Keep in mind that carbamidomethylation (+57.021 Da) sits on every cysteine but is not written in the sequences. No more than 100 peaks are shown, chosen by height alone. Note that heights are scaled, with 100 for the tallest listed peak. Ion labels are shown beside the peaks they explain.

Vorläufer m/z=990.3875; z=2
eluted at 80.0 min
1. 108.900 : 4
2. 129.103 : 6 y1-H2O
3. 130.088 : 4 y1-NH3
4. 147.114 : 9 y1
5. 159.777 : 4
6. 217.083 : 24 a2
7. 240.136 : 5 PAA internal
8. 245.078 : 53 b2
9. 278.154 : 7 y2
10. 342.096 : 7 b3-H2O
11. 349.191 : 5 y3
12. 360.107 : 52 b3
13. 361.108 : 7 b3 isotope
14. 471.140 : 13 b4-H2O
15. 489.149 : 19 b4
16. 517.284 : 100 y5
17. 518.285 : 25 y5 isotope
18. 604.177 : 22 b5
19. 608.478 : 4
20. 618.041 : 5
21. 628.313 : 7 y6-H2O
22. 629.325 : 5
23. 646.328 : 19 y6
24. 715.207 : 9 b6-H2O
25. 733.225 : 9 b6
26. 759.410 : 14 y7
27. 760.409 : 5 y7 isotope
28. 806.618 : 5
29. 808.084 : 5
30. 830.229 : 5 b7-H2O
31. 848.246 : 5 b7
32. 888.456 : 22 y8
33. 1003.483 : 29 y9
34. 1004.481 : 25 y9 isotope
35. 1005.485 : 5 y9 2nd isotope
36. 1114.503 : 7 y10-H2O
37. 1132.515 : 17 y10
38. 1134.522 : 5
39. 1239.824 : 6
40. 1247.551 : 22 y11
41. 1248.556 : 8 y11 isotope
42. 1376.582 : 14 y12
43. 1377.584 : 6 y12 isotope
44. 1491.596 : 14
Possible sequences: {"DEDEDEDEDEIEPAAMK": 0.99}
Modifications: none
Formula: C78H118N18O40S
Matched intensity: 91%
Bond coverage: 14 of 16
Protein's organism: Homo sapiens
Neutral mass: 1978.760 Da
Order not fixed by the main ion series: D1-E2, P13-A14

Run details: Organism: Homo sapiens. Conditions of this sample: strain: HMEC; material: cell line. The spectra were recorded with HCD fragmentation.